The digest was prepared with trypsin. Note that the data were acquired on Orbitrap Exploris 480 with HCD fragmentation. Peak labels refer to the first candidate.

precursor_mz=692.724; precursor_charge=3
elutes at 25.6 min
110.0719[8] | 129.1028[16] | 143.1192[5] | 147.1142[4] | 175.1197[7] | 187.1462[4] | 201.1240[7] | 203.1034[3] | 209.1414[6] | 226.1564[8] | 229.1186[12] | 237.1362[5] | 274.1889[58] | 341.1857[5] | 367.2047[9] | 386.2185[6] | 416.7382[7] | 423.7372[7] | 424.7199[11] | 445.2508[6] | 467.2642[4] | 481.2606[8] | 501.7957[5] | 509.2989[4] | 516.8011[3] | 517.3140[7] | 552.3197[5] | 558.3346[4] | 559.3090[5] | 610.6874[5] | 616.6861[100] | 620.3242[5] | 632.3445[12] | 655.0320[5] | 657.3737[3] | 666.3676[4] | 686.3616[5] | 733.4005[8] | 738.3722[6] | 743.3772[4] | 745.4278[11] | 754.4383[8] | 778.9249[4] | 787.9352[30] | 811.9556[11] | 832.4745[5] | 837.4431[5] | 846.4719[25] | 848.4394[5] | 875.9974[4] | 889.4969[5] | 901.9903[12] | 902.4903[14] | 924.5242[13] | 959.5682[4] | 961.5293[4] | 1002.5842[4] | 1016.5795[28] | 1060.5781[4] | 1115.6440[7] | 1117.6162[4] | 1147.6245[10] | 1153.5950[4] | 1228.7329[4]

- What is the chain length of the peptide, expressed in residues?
  19 residues long.

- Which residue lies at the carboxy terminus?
  R (arginine).

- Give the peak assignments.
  [(175.1197, "y1"), (274.1889, "y2"), (517.3140, "y4"), (632.3445, "y5"), (745.4278, "y6"), (846.4719, "y7"), (423.7372, "y7++"), (959.5682, "y8"), (1016.5795, "y9"), (1115.6440, "y10"), (558.3346, "y10++"), (1228.7329, "y11"), (754.4383, "y14++"), (811.9556, "y15++"), (875.9974, "y16++"), (924.5242, "y17++"), (616.6861, "y17+++"), (655.0320, "y18+++"), (229.1186, "b2"), (848.4394, "b8"), (424.7199, "b8++"), (961.5293, "b9"), (481.2606, "b9++"), (1060.5781, "b10"), (1117.6162, "b11"), (559.3090, "b11++"), (666.3676, "b13++"), (901.9903, "b17++"), (657.3737, "b13-H2O++"), (201.1240, "a2"), (226.1564, "int PK"), (341.1857, "int DPK"), (110.0719, "Imm-H"), (902.4903, "b17++ isotope")]

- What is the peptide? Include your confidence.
    LDPKDHAALVGLTLDKDVR (secure, 99%)